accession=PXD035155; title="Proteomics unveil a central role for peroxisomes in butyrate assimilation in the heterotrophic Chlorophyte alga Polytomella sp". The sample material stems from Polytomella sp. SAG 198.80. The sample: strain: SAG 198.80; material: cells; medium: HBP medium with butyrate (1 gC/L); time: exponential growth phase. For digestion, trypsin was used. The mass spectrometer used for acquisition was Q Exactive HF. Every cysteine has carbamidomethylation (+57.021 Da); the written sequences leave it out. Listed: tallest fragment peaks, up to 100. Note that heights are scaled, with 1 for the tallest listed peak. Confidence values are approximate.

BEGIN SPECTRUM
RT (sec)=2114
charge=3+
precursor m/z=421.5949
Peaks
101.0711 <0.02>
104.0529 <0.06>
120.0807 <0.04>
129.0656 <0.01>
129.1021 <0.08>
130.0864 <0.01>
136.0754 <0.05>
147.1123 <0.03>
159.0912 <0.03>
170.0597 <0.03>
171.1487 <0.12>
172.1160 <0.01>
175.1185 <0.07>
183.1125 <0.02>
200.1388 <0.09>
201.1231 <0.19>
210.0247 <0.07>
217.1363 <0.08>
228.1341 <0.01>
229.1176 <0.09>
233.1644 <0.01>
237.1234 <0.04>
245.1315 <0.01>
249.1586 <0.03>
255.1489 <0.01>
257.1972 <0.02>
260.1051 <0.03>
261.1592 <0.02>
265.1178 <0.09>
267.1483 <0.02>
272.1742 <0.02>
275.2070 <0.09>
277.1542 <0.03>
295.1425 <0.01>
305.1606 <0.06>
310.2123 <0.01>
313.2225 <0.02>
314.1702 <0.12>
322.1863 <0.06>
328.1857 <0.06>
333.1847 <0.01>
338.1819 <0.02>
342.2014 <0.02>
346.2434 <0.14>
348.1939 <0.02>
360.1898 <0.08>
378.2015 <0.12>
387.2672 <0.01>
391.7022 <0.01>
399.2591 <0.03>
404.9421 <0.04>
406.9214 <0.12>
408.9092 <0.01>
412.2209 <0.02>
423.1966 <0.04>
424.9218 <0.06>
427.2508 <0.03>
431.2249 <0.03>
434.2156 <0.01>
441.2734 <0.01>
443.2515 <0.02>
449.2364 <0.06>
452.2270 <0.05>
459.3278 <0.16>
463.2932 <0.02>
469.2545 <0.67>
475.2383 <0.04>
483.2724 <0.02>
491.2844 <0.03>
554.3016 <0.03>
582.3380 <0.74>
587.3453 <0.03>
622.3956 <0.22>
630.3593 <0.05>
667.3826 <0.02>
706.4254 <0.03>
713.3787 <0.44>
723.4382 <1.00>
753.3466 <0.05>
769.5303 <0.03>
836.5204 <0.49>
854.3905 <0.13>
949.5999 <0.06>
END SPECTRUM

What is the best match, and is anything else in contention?
VVDLITYIAKK
Conf.: secure

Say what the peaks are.
y1-18 at 129.1021, y1-17 at 130.0864, imm(Y) at 136.0754, y1 at 147.1123, a2 at 171.1487, y2-18 at 257.1972, y2 at 275.2070, internal IAK at 313.2225, b3 at 314.1702, internal VDL at 328.1857, internal DLI at 342.2014, y3 at 346.2434, internal ITY-18 at 360.1898, internal ITY at 378.2015, a4 at 399.2591, b4 at 427.2508, internal DLIT at 443.2515, internal TYIA at 449.2364, y4 at 459.3278, internal LITY at 491.2844, y5 at 622.3956, y6 at 723.4382, y7 at 836.5204, y8 at 949.5999

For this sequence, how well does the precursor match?
A theoretical m/z of 421.5955 puts the error at -1.3 ppm.

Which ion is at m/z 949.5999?
The peak at m/z 949.5999 is assigned to y8, which represents the last 8 residues (LITYIAKK), charge 1+.